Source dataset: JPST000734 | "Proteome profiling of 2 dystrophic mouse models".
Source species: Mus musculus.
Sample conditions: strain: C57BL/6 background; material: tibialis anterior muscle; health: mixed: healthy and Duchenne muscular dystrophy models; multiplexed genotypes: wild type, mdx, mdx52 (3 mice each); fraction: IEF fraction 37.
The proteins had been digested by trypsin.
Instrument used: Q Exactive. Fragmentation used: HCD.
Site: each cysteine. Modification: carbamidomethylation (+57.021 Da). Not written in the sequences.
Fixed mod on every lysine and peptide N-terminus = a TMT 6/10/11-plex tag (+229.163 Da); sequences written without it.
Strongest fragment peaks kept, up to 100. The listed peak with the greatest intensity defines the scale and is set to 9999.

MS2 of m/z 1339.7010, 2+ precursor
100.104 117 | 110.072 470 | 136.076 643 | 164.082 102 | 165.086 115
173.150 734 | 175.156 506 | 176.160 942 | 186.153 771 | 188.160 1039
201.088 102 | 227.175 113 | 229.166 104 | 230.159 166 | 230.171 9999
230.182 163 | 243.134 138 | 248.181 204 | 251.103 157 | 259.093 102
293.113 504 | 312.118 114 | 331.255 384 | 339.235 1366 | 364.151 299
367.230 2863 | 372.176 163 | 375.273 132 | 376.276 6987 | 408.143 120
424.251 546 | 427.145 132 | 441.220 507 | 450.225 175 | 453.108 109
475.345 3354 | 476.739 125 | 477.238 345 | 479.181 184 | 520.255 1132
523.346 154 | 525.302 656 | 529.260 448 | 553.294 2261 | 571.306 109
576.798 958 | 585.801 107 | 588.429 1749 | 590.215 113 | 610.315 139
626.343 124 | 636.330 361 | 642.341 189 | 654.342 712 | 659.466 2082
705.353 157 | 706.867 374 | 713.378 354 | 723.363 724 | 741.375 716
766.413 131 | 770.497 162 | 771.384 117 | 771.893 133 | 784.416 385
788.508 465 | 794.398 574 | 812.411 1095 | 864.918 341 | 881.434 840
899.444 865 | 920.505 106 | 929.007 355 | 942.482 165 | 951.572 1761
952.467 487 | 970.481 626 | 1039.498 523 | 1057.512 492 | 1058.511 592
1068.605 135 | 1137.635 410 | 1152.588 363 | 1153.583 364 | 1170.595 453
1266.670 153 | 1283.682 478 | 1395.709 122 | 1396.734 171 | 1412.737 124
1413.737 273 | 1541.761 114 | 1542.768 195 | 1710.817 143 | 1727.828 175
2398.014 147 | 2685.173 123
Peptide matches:
1. HGETSASASLLEEADYEALVK (0.99)
Calculated monoisotopic mass: 2677.3852 Da
Bonds covered: 19 of 20
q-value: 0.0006
Taxon: Mus musculus
Fragment annotation: imm(H) (110.072); imm(Y) (136.076); internal EA (201.088); internal LL (227.175); cleaved tag (230.171); internal LE (243.134); internal EE (259.093); internal YE (293.113); a1 (339.235); internal YEA (364.151); b1 (367.230); internal LEE (372.176); y1 (376.276); internal DYE (408.143); b2 (424.251); y2 (475.345); internal YEAL (477.238); internal EADY (479.181); a3 (525.302); b3 (553.294); b10-H2O^2+ (576.798); b10^2+ (585.801); y3 (588.429); a4 (626.343); b4-H2O (636.330); b11^2+ (642.341); b4 (654.342); y4 (659.466); b12^2+ (706.867); a5 (713.378); b5-H2O (723.363); b5 (741.375); y5-H2O (770.497); b13^2+ (771.384); a6 (784.416); y5 (788.508); b6-H2O (794.398); b6 (812.411); b7-H2O (881.434); b7 (899.444); a8 (942.482); y6 (951.572); b8-H2O (952.467); b8 (970.481); b9-H2O (1039.498); b9 (1057.512); b9 iso1 (1058.511); y8 (1137.635); b10-H2O (1152.588); b10-H2O iso1 (1153.583); b10 (1170.595); y9 (1266.670); b11 (1283.682); b13 (1541.761); b13 iso1 (1542.768); b15 (1727.828)